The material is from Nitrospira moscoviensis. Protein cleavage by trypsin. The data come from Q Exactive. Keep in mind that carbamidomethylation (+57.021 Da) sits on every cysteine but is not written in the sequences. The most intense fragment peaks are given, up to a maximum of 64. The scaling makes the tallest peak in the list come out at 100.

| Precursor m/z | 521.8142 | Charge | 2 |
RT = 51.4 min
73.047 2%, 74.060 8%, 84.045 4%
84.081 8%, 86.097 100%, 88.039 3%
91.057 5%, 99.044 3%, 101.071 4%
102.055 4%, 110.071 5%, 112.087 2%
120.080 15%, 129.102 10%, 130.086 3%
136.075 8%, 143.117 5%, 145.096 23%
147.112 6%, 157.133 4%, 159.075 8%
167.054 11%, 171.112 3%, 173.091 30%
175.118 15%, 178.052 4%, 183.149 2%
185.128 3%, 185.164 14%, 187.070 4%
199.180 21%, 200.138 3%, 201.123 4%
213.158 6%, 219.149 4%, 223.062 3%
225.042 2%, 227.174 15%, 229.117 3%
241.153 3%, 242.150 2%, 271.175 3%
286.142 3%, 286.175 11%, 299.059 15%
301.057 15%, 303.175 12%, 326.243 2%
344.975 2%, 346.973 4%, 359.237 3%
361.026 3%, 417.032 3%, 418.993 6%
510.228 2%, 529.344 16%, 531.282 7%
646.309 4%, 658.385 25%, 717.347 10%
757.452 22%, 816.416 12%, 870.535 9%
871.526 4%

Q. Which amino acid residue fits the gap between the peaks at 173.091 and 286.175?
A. The gap amounts to 113.084; the matching residue is leucine or isoleucine (L/I) at residue mass 113.084.

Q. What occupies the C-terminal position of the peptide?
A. R (arginine).

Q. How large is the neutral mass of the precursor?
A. Using (m/z − 1.00728) × 2, the mass is 1041.614 Da.

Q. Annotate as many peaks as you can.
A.
- 175.12: y1
- 359.24: y3
- 529.34: y5
- 658.39: y6
- 757.45: y7
- 870.54: y8
- 173.09: b2
- 286.18: b3
- 271.18: y2-NH3
- 74.06: a1
- 145.10: a2
- 143.12: internal-GL-CO
- 157.13: internal-AI-CO
- 159.08: internal-EG-CO
- 171.11: internal-GL
- 185.13: internal-AI
- 185.16: internal-IV-CO
- 187.07: internal-EG
- 201.12: internal-VE-CO
- 213.16: internal-IV
- 229.12: internal-VE
- 242.15: internal-GLA
- 84.05: immonium E-H2O
- 86.10: immonium L/I
- 102.06: immonium E
- 112.09: immonium R-NH3

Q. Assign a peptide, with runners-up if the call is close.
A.
- TAIVEGLAIR, probability 99%
Likely also present: LLVADLDGAR, charge 2, m/z 521.80; its peaks: b2 227.17, y3 303.18, b3 326.24, y5 531.28, y6 646.31, y7 717.35, y8 816.42